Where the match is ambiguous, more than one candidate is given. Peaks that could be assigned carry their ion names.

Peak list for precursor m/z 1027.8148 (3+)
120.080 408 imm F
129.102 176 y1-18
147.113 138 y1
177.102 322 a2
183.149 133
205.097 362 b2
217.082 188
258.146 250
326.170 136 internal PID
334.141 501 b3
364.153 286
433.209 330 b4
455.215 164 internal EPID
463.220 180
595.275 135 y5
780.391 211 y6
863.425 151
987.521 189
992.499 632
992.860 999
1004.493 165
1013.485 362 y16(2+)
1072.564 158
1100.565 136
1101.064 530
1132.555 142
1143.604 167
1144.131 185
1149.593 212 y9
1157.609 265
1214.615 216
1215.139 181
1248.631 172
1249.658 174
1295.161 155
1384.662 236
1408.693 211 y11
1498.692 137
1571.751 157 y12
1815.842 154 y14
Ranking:
1) GFEVVYMTEPIDEYC(+57.02)VQQLK(+57.02)EFDGK (tentative)
Neutral mass: 3080.423 Da

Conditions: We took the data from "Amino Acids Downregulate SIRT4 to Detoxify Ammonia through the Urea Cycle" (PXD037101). In terms of species, the sample is from Mus musculus. Experimental condition: material: liver; extract: carbamyl-lysine peptide immunoenrichment. Proteolysis: trypsin. Instrument: Orbitrap Fusion Lumos; fragmentation: HCD.